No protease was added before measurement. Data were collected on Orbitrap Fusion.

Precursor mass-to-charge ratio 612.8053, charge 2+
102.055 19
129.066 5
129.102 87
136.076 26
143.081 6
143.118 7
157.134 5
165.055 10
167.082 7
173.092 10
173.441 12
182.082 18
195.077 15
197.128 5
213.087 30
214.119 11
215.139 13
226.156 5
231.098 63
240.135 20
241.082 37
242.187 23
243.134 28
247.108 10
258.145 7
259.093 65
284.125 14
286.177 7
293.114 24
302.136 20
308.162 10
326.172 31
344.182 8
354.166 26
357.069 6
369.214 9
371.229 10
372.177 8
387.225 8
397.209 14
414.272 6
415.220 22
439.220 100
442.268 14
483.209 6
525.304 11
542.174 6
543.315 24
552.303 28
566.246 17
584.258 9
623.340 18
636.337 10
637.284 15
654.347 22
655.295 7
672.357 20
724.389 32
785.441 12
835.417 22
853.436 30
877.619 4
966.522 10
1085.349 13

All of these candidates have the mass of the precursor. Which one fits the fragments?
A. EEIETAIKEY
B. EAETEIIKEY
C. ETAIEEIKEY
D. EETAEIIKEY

A, sequence EEIETAIKEY.

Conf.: very high, 99%
Peak annotations: a1 = 102.055 | immonium Y = 136.076 | TA internal = 173.092 | y1 = 182.082 | EI-CO internal = 215.139 | a2 = 231.098 | KE-H2O internal = 240.135 | b2-H2O = 241.082 | IK internal = 242.187 | EI internal = 243.134 | KE internal = 258.145 | b2 = 259.093 | ETA-H2O internal = 284.125 | TAI internal = 286.177 | y2-H2O = 293.114 | ETA internal = 302.136 | a3 = 344.182 | b3-H2O = 354.166 | IKE internal = 371.229 | b3 = 372.177 | TAIK internal = 414.272 | IETA internal = 415.220 | y3 = 439.220 | AIKE internal = 442.268 | b4-H2O = 483.209 | y4 = 552.303 | b5-H2O = 584.258 | y5 = 623.340 | b6-H2O = 655.295 | y6 = 724.389 | y7-H2O = 835.417 | y7 = 853.436 | y8 = 966.522